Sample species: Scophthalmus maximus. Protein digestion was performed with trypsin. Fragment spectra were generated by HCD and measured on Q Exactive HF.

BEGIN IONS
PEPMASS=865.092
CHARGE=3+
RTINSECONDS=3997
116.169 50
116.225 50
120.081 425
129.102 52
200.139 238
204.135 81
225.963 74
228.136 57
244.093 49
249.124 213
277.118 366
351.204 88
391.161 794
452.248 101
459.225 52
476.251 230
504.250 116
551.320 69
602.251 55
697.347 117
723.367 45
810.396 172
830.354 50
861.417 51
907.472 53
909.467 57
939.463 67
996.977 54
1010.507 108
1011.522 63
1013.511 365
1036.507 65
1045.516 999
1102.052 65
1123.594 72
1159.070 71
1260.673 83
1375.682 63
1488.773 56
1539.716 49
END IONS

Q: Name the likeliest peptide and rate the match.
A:
1. FENIPDM[Oxidation]LELDHLTVSGDVTFGK (99%)

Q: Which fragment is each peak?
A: Imm-F at 120.081 | y1-H2O at 129.102 | internal NI-CO at 200.139 | y2 at 204.135 | internal NI at 228.136 | internal EN at 244.093 | a2 at 249.124 | b2 at 277.118 | y3 at 351.204 | b3 at 391.161 | y4 at 452.248 | a4 at 476.251 | b4 at 504.250 | y5 at 551.320 | internal PDM[Oxidation]LE at 602.251 | y7 at 723.367 | y8 at 810.396 | y17-CH4SO(2+) at 907.472 | y9 at 909.467 | y17(2+) at 939.463 | y18(2+) at 996.977 | y10 at 1010.507 | y19-CH4SO(2+) at 1013.511 | y19-H2O(2+) at 1036.507 | y19(2+) at 1045.516 | y20(2+) at 1102.052 | y11 at 1123.594 | y21(2+) at 1159.070 | y12 at 1260.673 | y13 at 1375.682 | y14 at 1488.773

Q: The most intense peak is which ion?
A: Peak at m/z 1045.516, assigned y19(2+): the last 19 residues (PDMLELDHLTVSGDVTFGK), charge 2+.

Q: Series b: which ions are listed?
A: b2, b3 and b4.